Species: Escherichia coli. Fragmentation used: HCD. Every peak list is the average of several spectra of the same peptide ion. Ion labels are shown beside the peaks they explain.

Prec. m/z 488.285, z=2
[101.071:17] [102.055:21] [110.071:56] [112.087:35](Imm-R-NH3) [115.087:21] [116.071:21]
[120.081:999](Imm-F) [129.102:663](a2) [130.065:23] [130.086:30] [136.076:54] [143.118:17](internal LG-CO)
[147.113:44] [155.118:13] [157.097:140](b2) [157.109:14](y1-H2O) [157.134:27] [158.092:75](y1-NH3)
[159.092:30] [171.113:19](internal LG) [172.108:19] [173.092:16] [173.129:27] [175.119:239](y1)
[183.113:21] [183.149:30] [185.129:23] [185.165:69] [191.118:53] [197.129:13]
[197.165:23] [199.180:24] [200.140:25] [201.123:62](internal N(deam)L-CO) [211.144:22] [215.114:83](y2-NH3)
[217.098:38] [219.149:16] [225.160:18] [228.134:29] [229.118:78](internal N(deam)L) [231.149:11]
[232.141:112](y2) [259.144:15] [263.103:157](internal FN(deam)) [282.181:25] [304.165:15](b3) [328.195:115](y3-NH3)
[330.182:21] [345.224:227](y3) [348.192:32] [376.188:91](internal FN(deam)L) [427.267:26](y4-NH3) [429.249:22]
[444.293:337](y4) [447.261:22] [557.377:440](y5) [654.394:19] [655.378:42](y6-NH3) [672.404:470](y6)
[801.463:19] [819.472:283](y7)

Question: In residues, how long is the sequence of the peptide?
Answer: Length: 9 residues.

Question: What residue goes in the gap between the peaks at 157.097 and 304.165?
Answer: It works out to 147.068, which fits phenylalanine (F) (residue mass 147.068).

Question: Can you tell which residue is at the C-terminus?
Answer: R, that is, arginine.

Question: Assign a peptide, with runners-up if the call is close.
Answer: GVFN(deam)LVLGR
Match confidence: firm, 99%

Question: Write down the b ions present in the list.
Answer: b2 and b3.

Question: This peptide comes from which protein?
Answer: Lactaldehyde dehydrogenase (aldA, P25553), residues 200 to 208.